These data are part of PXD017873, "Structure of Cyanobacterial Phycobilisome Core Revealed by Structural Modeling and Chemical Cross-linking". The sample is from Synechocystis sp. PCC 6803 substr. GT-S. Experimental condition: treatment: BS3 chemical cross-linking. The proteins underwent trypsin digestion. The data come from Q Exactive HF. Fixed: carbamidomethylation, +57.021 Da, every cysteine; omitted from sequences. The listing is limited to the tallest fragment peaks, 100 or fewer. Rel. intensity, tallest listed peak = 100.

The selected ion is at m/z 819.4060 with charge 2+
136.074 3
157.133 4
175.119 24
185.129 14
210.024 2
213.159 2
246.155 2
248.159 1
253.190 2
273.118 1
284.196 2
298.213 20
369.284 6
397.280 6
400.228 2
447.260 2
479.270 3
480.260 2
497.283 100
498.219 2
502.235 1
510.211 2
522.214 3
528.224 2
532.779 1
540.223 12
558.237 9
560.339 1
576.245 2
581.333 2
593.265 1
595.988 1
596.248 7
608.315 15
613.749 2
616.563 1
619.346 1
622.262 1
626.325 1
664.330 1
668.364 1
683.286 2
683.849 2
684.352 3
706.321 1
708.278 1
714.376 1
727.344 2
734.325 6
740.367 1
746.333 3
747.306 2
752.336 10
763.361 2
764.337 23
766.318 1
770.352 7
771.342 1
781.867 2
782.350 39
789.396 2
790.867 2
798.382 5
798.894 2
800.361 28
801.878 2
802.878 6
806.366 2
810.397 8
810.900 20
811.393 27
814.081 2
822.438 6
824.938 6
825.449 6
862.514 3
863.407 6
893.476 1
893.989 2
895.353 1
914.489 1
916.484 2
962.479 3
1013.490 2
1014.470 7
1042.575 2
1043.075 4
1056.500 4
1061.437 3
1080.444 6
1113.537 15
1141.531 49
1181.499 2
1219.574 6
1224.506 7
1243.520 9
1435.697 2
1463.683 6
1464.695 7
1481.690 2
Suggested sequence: unknown